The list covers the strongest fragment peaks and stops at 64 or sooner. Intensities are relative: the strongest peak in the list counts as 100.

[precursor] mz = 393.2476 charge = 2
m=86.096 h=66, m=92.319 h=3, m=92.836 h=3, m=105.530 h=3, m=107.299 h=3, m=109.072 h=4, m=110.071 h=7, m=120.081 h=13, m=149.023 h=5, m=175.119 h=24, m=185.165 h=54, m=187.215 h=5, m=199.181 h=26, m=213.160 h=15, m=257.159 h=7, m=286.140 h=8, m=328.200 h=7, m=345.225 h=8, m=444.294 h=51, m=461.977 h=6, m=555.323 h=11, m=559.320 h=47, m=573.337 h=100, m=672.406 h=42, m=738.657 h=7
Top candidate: LVEVGLR (99%)
Modified residues: none
Chemical formula: C35H64N10O10
Theoretical neutral mass: 784.4807 Da
Error: -0.1 ppm
Protein: N-glycosyltransferase (FEAC_09540, A0A0D8FY92)
Order not fixed by the main ion series: G5-L6
Fragment ions: imm L/I = 86.096, y1 = 175.119, a2 = 185.165, b2 = 213.160, internal EVG = 286.140, y3-NH3 = 328.200, y3 = 345.225, y4 = 444.294, y5-H2O = 555.323, y5 = 573.337, y6 = 672.406

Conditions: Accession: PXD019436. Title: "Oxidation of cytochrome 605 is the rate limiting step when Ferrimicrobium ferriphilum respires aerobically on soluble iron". The material is from Ferrimicrobium acidiphilum DSM 19497. Sample details: strain: DSM 19497; material: cells. Protein cleavage by trypsin. Instrument and fragmentation method: Orbitrap Fusion, HCD.